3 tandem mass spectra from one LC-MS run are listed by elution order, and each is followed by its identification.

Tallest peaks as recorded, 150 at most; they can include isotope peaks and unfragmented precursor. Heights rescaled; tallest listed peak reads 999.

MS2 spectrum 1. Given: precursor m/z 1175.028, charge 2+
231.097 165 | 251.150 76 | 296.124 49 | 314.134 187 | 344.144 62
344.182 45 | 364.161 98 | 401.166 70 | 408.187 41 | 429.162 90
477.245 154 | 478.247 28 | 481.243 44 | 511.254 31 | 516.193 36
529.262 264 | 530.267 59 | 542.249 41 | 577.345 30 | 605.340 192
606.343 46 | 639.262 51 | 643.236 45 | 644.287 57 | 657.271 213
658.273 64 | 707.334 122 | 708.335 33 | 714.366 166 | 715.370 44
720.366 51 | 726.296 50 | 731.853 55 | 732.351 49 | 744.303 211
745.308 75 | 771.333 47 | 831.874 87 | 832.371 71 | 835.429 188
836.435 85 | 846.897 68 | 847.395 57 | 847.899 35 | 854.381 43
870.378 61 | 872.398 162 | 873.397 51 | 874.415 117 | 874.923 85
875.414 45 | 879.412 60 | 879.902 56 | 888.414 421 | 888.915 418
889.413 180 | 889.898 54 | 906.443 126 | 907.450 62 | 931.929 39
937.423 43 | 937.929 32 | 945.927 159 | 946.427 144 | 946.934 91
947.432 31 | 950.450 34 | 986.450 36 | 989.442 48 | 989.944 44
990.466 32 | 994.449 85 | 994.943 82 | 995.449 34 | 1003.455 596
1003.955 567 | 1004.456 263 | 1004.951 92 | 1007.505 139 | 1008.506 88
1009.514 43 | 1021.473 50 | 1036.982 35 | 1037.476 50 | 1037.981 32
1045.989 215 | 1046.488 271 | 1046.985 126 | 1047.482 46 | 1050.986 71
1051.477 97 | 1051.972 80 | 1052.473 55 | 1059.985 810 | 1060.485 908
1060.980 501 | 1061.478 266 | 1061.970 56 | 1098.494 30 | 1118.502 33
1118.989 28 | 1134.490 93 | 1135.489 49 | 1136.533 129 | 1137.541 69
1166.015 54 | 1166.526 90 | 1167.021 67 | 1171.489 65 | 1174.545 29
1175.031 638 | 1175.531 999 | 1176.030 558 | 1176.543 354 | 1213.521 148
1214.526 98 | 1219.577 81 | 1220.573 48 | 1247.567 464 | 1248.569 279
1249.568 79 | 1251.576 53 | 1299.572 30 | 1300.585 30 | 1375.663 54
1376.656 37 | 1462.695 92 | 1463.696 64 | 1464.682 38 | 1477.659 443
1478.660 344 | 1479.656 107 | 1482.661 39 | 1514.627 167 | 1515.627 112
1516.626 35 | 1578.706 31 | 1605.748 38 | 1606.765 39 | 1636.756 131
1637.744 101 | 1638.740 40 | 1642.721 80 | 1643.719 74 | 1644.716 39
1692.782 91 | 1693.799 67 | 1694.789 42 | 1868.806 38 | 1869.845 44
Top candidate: IDDPTDSKPEDWDKPEHIPD 99%
Protein's organism: Homo sapiens; Precursor neutral mass: 2348.041 Da; Order not fixed by the main ion series: I1-D3, P4-T5, P9-E10, P15-E16, P19-D20
Fragment assignments: y(2) 231.10 | internal HI 251.15 | internal DPT-H2O 296.12 | internal DPT 314.13 | b(3) 344.14 | y(3) 344.18 | internal PEH 364.16 | internal PTDS 401.17 | internal DDPT 429.16 | internal PEHI 477.25 | internal PEHI iso1 478.25 | y(4) 481.24 | internal PTDSK 529.26 | internal PTDSK iso1 530.27 | b(5) 542.25 | b(6)-H2O 639.26 | internal PEDWD 643.24 | b(6) 657.27 | b(6) iso1 658.27 | y(6) 707.33 | y(6) iso1 708.34 | b(7)-H2O 726.30 | b(7) 744.30 | b(7) iso1 745.31 | internal PEDWDK 771.33 | y(7) 835.43 | y(7) iso1 836.44 | y(14)++ 846.90 | y(14)++ iso1 847.40 | y(14)++ iso2 847.90 | b(8)-H2O 854.38 | b(8) 872.40 | b(8) iso1 873.40 | y(16)-H2O++ 945.93 | y(16)-H2O++ iso1 946.43 | y(16)-H2O++ iso2 946.93 | y(16)-H2O++ iso3 947.43 | y(8) 950.45 | b(18)-H2O++ 1050.99 | b(18)++ 1059.99 | b(18)++ iso1 1060.49 | b(18)++ iso2 1060.98 | b(18)++ iso3 1061.48 | b(10) 1098.49 | y(9) 1136.53 | y(9) iso1 1137.54 | parent-H2O++ 1166.02 | parent-NH3++ 1166.53 | parent-NH3++ iso1 1167.02 | parent++ 1175.03 | parent++ iso1 1175.53 | parent++ iso2 1176.03 | b(11) 1213.52 | b(11) iso1 1214.53 | y(12) 1477.66 | y(12) iso1 1478.66 | y(12) iso2 1479.66 | b(13) 1514.63 | b(13) iso1 1515.63 | b(13) iso2 1516.63 | y(13) 1605.75 | b(14) 1642.72 | b(14) iso1 1643.72 | b(14) iso2 1644.72 | y(14) 1692.78 | y(14) iso1 1693.80 | y(14) iso2 1694.79 | b(16) 1868.81

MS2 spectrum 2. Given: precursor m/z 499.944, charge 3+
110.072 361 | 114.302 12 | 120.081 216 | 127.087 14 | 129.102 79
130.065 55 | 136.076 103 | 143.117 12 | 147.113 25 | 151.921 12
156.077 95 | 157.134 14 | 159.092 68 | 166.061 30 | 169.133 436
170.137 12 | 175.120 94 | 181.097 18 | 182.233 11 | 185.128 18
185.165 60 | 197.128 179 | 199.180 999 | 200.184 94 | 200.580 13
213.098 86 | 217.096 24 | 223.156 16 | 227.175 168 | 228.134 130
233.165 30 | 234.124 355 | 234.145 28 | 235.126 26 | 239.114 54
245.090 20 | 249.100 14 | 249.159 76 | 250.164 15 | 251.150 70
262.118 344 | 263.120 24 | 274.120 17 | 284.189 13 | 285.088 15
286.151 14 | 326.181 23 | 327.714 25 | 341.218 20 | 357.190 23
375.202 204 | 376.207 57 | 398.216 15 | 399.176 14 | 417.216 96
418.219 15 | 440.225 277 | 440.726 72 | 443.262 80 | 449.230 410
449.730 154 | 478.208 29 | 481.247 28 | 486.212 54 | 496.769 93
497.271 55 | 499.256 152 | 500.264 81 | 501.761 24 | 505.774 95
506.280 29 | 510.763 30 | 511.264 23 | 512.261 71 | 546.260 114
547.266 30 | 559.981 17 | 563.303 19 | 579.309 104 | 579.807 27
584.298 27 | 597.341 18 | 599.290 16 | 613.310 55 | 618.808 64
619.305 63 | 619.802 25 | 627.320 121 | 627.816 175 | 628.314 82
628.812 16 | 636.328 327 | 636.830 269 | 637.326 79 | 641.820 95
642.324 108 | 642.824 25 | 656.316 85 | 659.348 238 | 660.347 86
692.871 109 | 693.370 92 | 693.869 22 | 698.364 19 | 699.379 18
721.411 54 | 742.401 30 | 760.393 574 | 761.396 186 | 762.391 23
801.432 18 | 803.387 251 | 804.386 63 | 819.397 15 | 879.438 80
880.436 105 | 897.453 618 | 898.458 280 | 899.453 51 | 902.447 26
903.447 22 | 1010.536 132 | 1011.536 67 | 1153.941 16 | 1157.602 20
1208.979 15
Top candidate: LINFIHTLENQR 99%
Protein's organism: Homo sapiens; Precursor neutral mass: 1496.810 Da; Order not fixed by the main ion series: N10-Q11
Fragment assignments: immonium H 110.07 | immonium F 120.08 | y(1) 175.12 | a(2) 199.18 | a(2) iso1 200.18 | internal IH-CO 223.16 | b(2) 227.18 | internal IN 228.13 | internal NF-CO 234.12 | internal NF-CO iso1 235.13 | internal HT 239.11 | internal IH 251.15 | internal NF 262.12 | internal NF iso1 263.12 | y(2)-NH3 286.15 | b(3) 341.22 | internal INF 375.20 | internal INF iso1 376.21 | internal FIH 398.22 | y(3) 417.22 | y(3) iso1 418.22 | y(7)-H2O++ 440.23 | y(7)-H2O++ iso1 440.73 | y(7)++ 449.23 | y(7)++ iso1 449.73 | y(8)-H2O++ 496.77 | y(8)-H2O++ iso1 497.27 | y(8)++ 505.77 | y(8)++ iso1 506.28 | internal NFIH 512.26 | y(4) 546.26 | y(4) iso1 547.27 | y(9)++ 579.31 | y(9)++ iso1 579.81 | y(10)-H2O++ 627.32 | y(10)-NH3++ 627.82 | y(10)-NH3++ iso1 628.31 | y(10)-NH3++ iso2 628.81 | y(10)++ 636.33 | y(10)++ iso1 636.83 | y(10)++ iso2 637.33 | y(5)-NH3 642.32 | y(5) 659.35 | y(5) iso1 660.35 | y(11)++ 692.87 | y(11)++ iso1 693.37 | y(11)++ iso2 693.87 | b(6)-NH3 721.41 | y(6) 760.39 | y(6) iso1 761.40 | y(7)-H2O 879.44 | y(7)-NH3 880.44 | y(7) 897.45 | y(7) iso1 898.46 | y(7) iso2 899.45 | y(8) 1010.54 | y(8) iso1 1011.54 | y(9) 1157.60

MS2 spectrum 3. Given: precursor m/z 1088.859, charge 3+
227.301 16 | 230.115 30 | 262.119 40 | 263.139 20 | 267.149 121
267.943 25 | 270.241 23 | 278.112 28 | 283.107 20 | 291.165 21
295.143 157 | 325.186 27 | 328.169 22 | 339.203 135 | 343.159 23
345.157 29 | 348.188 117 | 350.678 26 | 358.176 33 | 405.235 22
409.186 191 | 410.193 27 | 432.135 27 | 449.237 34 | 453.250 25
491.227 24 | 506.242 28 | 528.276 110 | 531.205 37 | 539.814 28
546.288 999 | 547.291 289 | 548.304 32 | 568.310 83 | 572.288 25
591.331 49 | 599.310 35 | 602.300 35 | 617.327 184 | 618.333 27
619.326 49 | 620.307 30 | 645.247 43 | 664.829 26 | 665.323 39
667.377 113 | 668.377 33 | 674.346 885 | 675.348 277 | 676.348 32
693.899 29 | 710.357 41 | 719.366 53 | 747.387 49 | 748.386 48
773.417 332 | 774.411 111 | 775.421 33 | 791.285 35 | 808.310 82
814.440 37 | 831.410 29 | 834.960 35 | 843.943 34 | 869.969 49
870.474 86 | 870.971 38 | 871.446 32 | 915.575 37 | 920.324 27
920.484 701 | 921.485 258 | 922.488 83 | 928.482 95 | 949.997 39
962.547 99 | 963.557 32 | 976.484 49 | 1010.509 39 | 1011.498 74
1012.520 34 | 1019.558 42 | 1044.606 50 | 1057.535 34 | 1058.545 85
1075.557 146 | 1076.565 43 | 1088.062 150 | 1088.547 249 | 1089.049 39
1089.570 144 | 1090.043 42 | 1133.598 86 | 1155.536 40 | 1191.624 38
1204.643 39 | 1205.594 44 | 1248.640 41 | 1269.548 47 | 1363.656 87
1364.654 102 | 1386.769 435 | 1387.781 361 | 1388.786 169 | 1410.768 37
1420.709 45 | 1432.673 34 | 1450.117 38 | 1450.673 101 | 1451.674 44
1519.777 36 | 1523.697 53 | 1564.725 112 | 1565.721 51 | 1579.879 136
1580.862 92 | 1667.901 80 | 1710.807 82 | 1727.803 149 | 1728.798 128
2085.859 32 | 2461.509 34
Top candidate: FFNPIQTQVFNTVYNSDDNVFVGAPTGSGK at M+1 90%
Protein's organism: Homo sapiens; Precursor neutral mass: 3263.555 Da (M+1 peak); Order not fixed by the main ion series: T7-Q8, F10-V13, S28-K30
Fragment assignments: internal QT 230.12 | internal FN 262.12 | internal VY 263.14 | a(2) 267.15 | internal YN 278.11 | y(3) 291.17 | b(2) 295.14 | internal NPI 325.19 | internal PIQ 339.20 | internal PTGS 343.16 | y(4) 348.19 | internal QTQ 358.18 | b(3) 409.19 | b(3) iso1 410.19 | internal NSDD 432.14 | y(5) 449.24 | b(4) 506.24 | y(6)-H2O 528.28 | y(6) 546.29 | y(6) iso1 547.29 | internal PIQTQ 568.31 | a(5) 591.33 | y(7)-H2O 599.31 | b(5)-NH3 602.30 | y(7) 617.33 | y(7) iso1 618.33 | b(5) 619.33 | internal PIQTQV 667.38 | internal PIQTQV iso1 668.38 | y(8) 674.35 | y(8) iso1 675.35 | y(8) iso2 676.35 | b(6) 747.39 | b(6) iso1 748.39 | y(9) 773.42 | b(7)-NH3 831.41 | y(10) 920.48 | y(10) iso1 921.49 | y(10) iso2 922.49 | b(8) 976.48 | y(11) 1019.56 | b(9)-H2O 1057.54 | b(9)-NH3 1058.55 | b(9) 1075.56 | b(9) iso1 1076.57 | y(12) 1133.60 | b(10)-NH3 1205.59 | y(13) 1248.64 | y(14) 1363.66 | y(14) iso1 1364.65 | b(12)-NH3 1420.71 | y(15)-H2O 1432.67 | y(15) 1450.67 | y(15) iso1 1451.67 | b(13)-NH3 1519.78 | y(16) 1564.73 | y(16) iso1 1565.72 | y(17) 1727.80 | y(17) iso1 1728.80

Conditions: Sampled organism(s): Homo sapiens. Sample details: run type: fraction series; strain: Hep3B; material: cells; health: hepatocellular carcinoma; method: Q Exactive, data-dependent LC-MS/MS; fraction: fraction 18. Spectra were acquired by HCD fragmentation.